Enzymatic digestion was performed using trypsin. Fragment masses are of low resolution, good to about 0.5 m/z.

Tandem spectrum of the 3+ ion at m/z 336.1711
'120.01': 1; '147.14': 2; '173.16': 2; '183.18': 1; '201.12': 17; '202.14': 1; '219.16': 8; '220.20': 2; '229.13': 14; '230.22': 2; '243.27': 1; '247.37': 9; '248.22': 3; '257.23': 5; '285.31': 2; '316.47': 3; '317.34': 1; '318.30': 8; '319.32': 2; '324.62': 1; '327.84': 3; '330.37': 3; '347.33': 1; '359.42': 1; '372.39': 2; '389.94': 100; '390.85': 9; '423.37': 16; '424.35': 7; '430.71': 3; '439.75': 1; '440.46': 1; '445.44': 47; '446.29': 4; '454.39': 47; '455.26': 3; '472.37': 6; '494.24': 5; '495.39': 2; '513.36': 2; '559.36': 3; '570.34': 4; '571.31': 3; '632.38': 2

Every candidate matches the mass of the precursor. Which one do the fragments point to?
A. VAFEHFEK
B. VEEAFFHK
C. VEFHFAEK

C: VEFHFAEK.

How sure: almost certain, 99%
Peaks accounted for: a2 = 201.12, b2 = 229.13, b4++ = 257.23, y5++ = 316.47, y6++ = 389.94, b7++ = 430.71, y7-H2O++ = 445.44, y7++ = 454.39, y4 = 494.24, y4 iso1 = 495.39, b4 = 513.36